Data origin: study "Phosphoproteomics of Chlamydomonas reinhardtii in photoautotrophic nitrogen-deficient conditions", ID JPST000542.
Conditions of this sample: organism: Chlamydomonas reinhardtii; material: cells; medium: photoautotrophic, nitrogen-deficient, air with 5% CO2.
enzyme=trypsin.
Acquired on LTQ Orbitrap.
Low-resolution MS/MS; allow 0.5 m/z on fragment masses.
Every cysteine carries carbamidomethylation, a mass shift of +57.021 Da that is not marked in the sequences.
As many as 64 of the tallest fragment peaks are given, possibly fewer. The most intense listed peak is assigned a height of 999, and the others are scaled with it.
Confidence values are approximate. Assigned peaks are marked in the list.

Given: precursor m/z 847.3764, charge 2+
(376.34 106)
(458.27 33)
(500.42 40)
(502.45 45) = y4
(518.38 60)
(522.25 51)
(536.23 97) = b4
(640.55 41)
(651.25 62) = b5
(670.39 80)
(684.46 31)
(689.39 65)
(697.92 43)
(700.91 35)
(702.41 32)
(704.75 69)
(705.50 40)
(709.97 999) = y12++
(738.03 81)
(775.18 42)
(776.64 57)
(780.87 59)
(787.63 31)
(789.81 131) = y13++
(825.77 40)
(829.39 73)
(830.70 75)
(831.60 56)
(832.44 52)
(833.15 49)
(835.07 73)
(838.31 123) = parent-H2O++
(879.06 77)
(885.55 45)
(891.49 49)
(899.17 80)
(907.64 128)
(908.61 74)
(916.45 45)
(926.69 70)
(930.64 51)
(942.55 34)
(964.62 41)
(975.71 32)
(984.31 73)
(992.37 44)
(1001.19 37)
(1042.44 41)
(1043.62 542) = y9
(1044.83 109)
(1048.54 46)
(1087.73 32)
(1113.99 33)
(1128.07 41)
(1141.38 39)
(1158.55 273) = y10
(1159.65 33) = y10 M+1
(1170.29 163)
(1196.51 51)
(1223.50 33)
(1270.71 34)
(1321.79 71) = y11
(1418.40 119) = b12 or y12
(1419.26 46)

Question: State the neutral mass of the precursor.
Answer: Take the m/z, subtract 1.00728, multiply what remains by 2, and you get 1692.738 Da.

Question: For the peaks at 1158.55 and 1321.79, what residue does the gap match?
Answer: Between the peaks lies a gap of 163.24, matching tyrosine (Y), for which the residue mass is 163.06.

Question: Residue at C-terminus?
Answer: R, arginine.

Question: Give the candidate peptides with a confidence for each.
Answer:
- DCPYDPNQDSLLTR - 99%

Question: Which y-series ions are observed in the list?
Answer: y4, y9, y10, y11, y12 and y13.

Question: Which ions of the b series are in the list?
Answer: b4 and b5.

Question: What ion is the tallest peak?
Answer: m/z 709.97: y12++, the last 12 residues (PYDPNQDSLLTR), charge 2+.